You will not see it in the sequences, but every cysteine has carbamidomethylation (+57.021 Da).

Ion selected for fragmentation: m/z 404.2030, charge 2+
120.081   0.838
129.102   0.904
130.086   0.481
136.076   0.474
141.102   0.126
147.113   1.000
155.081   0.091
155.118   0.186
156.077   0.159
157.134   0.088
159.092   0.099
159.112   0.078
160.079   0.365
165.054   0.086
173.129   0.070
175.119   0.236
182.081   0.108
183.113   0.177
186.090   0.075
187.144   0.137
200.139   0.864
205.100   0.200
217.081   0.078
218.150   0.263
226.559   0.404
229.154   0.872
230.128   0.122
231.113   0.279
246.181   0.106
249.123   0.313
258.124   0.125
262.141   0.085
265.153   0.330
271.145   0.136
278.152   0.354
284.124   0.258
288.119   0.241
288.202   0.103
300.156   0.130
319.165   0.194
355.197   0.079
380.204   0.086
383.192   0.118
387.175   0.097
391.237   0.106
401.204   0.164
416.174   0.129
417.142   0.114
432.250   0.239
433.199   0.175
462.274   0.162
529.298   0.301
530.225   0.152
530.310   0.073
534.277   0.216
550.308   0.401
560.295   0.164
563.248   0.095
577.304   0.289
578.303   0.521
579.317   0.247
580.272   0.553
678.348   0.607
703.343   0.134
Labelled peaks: y1 +K at 147.113, y2 +D at 262.141, y3 +G at 319.165, y4 +N at 433.199, y5 +F at 580.272, y1-H2O at 129.102, y1-NH3 at 130.086, y4-NH3 at 416.174, y5-NH3 at 563.248, a2 at 200.139, immonium F at 120.081
Peptide call: NIFNGDK - 0.99
PTMs: none
Theoretical neutral mass: 806.3923 Da
Precursor mass error: -1.0 ppm
Matched intensity: 32%
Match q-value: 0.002
Protein match: Type I glutamate--ammonia ligase (glnA, A0ABX5QTI6)
Precursor neutral mass: 806.391 Da

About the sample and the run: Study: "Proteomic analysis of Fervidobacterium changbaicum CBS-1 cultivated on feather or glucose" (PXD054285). Sampled organism(s): Fervidobacterium changbaicum. Conditions of this sample: strain: CBS-1; genome: CP026721. The proteins underwent trypsin digestion. The data come from Orbitrap Exploris 480.